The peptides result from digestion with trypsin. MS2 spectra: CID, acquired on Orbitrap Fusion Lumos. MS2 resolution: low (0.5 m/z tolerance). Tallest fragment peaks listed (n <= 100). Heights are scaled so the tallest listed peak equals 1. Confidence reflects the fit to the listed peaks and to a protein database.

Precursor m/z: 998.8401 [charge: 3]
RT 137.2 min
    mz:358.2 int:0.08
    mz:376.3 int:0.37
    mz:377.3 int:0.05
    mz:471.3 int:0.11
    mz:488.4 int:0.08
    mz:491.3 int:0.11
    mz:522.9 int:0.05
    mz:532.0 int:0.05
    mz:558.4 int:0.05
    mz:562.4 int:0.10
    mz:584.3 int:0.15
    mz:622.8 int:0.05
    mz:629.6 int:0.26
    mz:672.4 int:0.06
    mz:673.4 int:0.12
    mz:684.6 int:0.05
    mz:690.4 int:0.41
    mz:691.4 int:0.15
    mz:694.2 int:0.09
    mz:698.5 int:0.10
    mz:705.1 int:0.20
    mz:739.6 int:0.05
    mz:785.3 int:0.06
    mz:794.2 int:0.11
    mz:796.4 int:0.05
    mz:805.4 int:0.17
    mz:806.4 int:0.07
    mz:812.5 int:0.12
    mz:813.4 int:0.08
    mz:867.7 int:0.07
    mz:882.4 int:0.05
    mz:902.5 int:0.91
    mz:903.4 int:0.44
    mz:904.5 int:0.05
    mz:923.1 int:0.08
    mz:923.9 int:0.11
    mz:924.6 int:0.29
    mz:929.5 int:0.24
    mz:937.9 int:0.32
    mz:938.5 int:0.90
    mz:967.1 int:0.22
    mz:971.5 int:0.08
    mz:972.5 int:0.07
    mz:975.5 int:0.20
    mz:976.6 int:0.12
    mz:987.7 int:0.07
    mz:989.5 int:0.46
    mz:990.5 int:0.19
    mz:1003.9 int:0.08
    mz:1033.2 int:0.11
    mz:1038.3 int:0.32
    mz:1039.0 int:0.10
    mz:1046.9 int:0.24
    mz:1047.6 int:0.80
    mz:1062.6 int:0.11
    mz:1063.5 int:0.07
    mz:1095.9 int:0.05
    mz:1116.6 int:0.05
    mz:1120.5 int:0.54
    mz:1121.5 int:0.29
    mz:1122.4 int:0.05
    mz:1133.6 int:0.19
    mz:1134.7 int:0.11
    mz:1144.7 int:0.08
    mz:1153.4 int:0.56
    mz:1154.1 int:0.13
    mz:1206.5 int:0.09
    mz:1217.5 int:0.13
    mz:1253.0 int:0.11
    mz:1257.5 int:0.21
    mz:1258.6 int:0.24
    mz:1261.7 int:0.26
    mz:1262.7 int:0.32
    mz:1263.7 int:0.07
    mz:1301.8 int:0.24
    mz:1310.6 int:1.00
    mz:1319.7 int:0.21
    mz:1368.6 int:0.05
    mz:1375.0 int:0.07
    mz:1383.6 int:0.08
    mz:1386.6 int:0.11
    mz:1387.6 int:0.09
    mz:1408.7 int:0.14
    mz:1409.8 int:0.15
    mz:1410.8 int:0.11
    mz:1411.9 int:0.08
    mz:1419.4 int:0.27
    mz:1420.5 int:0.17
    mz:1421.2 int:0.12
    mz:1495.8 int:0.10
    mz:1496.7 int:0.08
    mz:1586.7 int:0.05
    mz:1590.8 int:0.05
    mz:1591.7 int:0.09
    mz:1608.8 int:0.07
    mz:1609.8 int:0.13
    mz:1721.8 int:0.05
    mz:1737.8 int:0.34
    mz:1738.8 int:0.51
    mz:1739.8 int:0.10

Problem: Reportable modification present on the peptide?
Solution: Yes, namely a TMT 6/10/11-plex tag on the N-terminus and a TMT 6/10/11-plex tag on K22.

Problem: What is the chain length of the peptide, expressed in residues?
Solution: It has 22 residues.

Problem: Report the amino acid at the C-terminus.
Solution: Lysine [K].

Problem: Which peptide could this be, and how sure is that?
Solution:
  [TMT6plex]-QILNNYSAQFSLEHMSPDQADK[TMT6plex] | 99%

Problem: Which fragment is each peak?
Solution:
358.2	b1+
376.3	y1+
377.3	y1+ M+1
471.3	b2+
488.4	b6++
491.3	y2+
562.4	y3+
584.3	b3+
629.6	y9++
672.4	y4-H2O+
673.4	y4-NH3+
690.4	y4+
691.4	y4+ M+1
698.5	b4+
739.6	b11-H2O++
794.2	y12++
805.4	y5+
806.4	y5+ M+1
812.5	b5+
813.4	b5+ M+1
867.7	y13++
902.5	y6+
903.4	y6+ M+1
937.9	b14++
967.1	y15++
971.5	y7-H2O+
975.5	b6+
976.6	b6+ M+1
989.5	y7+
990.5	y7+ M+1
1003.9	b15++
1038.3	b16-H2O++
1046.9	b16++
1062.6	b7+
1063.5	b7+ M+1
1116.6	b8-NH3+
1120.5	y8+
1121.5	y8+ M+1
1133.6	b8+
1134.7	b8+ M+1
1153.4	b18++
1206.5	y19++
1217.5	b19++
1257.5	y9+
1261.7	b9+
1262.7	y20++
1368.6	y10-H2O+
1386.6	y10+
1387.6	y10+ M+1
1408.7	b10+
1409.8	b10+ M+1
1495.8	b11+
1496.7	b11+ M+1
1586.7	y12+
1590.8	b12-H2O+
1608.8	b12+
1737.8	b13+

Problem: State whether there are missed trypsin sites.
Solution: None present.

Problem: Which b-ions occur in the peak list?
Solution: b1, b2, b3, b4, b5, b6, b7, b8, b9, b10, b11, b12, b13, b14, b15, b16, b18 and b19.

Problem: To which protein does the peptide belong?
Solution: Nesprin-2 (SYNE2, Q8WXH0), residues 4010 to 4031.

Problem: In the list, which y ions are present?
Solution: y1, y2, y3, y4, y5, y6, y7, y8, y9, y10, y12, y13, y15, y19 and y20.